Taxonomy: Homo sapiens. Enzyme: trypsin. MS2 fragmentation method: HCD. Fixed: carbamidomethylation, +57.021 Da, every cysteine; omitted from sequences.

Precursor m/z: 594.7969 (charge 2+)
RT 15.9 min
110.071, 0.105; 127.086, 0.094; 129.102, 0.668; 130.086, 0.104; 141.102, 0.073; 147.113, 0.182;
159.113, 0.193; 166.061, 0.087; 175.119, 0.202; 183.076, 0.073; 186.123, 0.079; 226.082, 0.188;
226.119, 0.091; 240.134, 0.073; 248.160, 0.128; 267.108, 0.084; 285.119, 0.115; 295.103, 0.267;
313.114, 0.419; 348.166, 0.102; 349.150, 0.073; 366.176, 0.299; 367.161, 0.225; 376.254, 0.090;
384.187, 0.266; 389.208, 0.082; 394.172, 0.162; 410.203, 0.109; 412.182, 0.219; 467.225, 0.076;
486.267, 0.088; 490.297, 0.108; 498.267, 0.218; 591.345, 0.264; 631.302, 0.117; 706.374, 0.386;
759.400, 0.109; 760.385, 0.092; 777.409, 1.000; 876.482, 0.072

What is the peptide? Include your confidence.
(-17.03)-QNSVADTNKTK (high)

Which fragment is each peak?
129.10 → y1-H2O
130.09 → y1-NH3
147.11 → y1
226.08 → b2
248.16 → y2
285.12 → a3
295.10 → b3-H2O
313.11 → b3
376.25 → y3
384.19 → a4
389.21 → y7^2+
394.17 → b4-H2O
412.18 → b4
490.30 → y4
591.35 → y5
706.37 → y6
759.40 → y7-H2O
760.39 → y7-NH3
777.41 → y7
876.48 → y8